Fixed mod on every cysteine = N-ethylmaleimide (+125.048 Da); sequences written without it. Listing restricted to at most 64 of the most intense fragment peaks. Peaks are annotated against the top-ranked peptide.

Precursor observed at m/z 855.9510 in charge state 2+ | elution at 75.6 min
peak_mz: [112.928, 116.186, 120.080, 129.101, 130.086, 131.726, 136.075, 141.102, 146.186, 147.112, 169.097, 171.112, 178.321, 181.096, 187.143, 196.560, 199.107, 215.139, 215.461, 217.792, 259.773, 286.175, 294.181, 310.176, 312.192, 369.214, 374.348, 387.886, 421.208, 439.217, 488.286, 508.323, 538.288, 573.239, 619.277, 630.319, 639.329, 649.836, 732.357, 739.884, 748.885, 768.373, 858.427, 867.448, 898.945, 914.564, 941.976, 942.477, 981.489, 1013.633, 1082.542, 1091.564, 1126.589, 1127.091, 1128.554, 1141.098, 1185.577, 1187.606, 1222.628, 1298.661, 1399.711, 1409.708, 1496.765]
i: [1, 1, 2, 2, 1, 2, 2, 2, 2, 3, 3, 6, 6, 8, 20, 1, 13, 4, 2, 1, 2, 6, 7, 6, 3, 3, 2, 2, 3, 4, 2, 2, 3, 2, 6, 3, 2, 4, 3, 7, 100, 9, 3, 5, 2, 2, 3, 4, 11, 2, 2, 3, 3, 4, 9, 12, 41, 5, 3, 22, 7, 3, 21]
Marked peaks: y13 2+ (748.885) | y10 (1185.577) | y11 (1298.661) | y13 (1496.765) | a2 (187.143) | internal PT (199.107) | y8 (981.489) | y9 (1128.554) | y6 (768.373) | internal PT-H2O (181.096) | y13-H2O 2+ (739.884) | b3-H2O (294.181) | y12 (1399.711) | y2 (310.176) | internal IG (171.112) | y7 (867.448) | b2 (215.139) | y3 (439.217) | y11 2+ (649.836) | y3-H2O (421.208) | b3 (312.192) | y4 (538.288) | y1 (147.112) | internal PTIGFN (630.319) | internal PTIG (369.214) | immonium F (120.080) | immonium Y (136.075) | y5 (639.329) | y1-H2O (129.101) | y1-NH3 (130.086)
Plausible peptides:
1) TIPTIGFNVETVEYK	almost certain, 99%
Mods: none | Molecular formula: C79H123N17O25 | Calculated mass: 1709.8876 Da | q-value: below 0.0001

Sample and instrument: Organisms in this study: Yarrowia lipolytica and Rhodotorula toruloides. Conditions of this sample: strain: IFO0880; material: cells; method: label-free data-dependent acquisition, Orbitrap Fusion Lumos. Protein cleavage by trypsin. Note that fragmentation was by HCD.